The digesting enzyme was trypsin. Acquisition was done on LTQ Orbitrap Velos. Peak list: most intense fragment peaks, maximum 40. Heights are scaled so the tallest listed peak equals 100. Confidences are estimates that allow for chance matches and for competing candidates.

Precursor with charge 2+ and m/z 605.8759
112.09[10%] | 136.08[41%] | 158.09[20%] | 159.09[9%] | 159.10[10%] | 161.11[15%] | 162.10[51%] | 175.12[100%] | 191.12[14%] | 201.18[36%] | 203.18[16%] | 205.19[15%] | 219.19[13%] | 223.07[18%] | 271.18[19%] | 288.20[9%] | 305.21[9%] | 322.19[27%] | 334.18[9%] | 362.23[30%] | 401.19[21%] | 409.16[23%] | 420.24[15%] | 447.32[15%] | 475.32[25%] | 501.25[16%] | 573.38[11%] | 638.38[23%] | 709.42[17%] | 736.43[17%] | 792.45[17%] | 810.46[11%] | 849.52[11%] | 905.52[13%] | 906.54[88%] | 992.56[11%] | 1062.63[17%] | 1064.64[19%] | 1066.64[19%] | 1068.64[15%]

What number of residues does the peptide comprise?
Residue count: 8.

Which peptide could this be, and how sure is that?
(itraq8)-GLYATLLR
Certainty: 99%

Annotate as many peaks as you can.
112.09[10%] imm. R-NH3 | 136.08[41%] imm. Y | 158.09[20%] y1-NH3 | 159.09[9%] ? | 159.10[10%] ? | 161.11[15%] ? | 162.10[51%] ? | 175.12[100%] y1 | 191.12[14%] ? | 201.18[36%] ? | 203.18[16%] ? | 205.19[15%] ? | 219.19[13%] ? | 223.07[18%] ? | 271.18[19%] y2-NH3 | 288.20[9%] y2 | 305.21[9%] tag ion | 322.19[27%] ? | 334.18[9%] ? | 362.23[30%] b1 | 401.19[21%] ? | 409.16[23%] ? | 420.24[15%] ? | 447.32[15%] a2 | 475.32[25%] b2 | 501.25[16%] ? | 573.38[11%] y5 | 638.38[23%] b3 | 709.42[17%] b4 | 736.43[17%] y6 | 792.45[17%] b5-H2O | 810.46[11%] b5 | 849.52[11%] y7 | 905.52[13%] ? | 906.54[88%] ? | 992.56[11%] ? | 1062.63[17%] ? | 1064.64[19%] ? | 1066.64[19%] ? | 1068.64[15%] ?

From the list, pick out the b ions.
b1, b2, b3, b4 and b5.

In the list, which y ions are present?
y1, y2, y5, y6 and y7.